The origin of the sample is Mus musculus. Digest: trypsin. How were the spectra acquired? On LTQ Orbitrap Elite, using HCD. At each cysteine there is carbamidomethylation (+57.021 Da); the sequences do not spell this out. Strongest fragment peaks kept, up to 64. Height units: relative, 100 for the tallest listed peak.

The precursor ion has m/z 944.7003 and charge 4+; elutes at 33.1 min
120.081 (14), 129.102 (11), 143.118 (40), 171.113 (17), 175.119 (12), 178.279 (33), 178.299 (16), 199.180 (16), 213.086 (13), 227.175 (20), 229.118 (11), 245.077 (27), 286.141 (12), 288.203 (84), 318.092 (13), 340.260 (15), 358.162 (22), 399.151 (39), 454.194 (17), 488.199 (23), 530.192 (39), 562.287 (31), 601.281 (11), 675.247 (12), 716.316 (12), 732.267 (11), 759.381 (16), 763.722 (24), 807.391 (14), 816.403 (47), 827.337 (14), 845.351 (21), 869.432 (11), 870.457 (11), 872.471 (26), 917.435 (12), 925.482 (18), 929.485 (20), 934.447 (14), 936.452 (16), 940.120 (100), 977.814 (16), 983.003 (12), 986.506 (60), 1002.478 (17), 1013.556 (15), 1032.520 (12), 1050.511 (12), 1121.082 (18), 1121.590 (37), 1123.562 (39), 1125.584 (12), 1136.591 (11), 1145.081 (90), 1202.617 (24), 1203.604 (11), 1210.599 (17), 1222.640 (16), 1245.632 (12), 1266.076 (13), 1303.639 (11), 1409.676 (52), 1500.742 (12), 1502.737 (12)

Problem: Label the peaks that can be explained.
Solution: y25^3 940.12; y20^2 1145.08; y2 288.20; y9 986.51; y25^2 1409.68; y7 816.40; a2 143.12; int. PDGEM 530.19; y10 1123.56; int. PDGE 399.15; y10^2 562.29; int. DE 245.08; y20^3 763.72; b5 488.20; int. LDE 358.16; b8 845.35; y8 929.49; y16^2 925.48; b2 171.11; y21^2 1210.60; y6 759.38; y26^3 977.81; y11 1222.64; immonium F 120.08; b8-H2O 827.34; int. DDS 318.09; int. PD 213.09; b3 286.14; y18^2 1032.52; y1 175.12; y17^2 983.00; y13 1500.74; b7 716.32; int. ID 229.12; y23^2 1303.64; b6 601.28; y23^3 869.43

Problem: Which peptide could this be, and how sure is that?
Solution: GIDDSLDEIPDGEMPQVDHLVFMVHGIGPVCDLR
Match confidence: secure

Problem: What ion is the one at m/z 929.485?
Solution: m/z 929.485 = y8; the last 8 residues (IGPVCDLR), charge 1+.